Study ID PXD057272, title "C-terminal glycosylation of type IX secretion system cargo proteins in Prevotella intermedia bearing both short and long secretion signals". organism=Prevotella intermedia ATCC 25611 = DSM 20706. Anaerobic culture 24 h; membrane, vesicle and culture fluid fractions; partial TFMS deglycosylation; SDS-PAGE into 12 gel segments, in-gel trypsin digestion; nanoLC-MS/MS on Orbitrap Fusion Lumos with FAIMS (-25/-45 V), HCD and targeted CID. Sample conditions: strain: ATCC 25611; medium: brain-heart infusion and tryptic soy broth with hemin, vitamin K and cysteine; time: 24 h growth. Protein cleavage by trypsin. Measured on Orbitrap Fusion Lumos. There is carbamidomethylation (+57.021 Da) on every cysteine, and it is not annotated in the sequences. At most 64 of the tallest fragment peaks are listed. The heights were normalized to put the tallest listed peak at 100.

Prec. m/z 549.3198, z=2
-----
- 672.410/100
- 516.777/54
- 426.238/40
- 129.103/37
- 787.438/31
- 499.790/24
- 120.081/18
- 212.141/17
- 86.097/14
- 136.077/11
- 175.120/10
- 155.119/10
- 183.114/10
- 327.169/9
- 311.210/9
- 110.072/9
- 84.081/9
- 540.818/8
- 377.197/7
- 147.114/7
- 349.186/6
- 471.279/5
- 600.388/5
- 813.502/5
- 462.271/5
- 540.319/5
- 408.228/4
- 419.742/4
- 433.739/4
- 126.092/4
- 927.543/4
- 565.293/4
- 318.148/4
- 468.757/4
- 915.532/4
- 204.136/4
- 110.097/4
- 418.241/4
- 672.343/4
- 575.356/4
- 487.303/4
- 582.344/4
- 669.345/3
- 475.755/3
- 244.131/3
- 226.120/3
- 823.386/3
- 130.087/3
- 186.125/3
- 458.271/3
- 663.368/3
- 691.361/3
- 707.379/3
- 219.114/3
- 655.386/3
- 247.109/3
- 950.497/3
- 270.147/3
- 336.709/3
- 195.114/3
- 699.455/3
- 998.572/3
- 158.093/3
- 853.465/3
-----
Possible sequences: unidentified
Precursor neutral mass: 1096.625 Da